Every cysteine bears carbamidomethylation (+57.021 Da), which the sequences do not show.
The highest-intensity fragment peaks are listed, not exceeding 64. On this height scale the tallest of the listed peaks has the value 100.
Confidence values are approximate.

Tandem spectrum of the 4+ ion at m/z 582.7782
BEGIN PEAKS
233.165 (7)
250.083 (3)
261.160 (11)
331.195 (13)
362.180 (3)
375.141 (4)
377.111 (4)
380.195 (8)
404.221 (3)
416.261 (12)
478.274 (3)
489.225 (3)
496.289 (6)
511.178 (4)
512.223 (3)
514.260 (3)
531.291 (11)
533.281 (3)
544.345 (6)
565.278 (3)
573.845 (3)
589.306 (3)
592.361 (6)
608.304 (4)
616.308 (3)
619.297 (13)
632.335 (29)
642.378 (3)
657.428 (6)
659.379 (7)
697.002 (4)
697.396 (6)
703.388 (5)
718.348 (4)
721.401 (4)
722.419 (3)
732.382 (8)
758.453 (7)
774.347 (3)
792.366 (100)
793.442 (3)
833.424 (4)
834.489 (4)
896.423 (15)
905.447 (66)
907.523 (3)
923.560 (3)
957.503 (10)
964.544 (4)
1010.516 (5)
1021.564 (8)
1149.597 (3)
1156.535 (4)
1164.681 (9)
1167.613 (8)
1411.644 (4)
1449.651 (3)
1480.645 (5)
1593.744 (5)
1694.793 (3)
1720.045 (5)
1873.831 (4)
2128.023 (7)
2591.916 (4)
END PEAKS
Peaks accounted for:
- y5, 619.297
- y6 +L, 732.382
- y7 +T, 833.424
- y12, 1480.645
- y13 +L, 1593.744
Rank 1: QCVTFVLHEEDHTLGNCLR (0.90)
PTMs: only the fixed ones; Molecular formula: C98H154N30O32S2; Monoisotopic mass: 2327.0787 Da; Error: +2.1 ppm; Backbone bonds with an ion: 5 of 18; Organism: Mus musculus; Observed mass: 2327.084 Da

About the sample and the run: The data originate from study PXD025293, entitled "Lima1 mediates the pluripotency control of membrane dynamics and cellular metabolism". In terms of species, the sample is from Mus musculus. Recorded for this sample: treatment: proximity-dependent biotinylation of Lima1 interactors; extract: anti-biotin antibody enrichment of biotinylated peptides. The protein sample was treated with trypsin for digestion. These spectra were measured on timsTOF Pro. Fragment peaks have been charge-reduced to 1+ wherever their charge could be determined.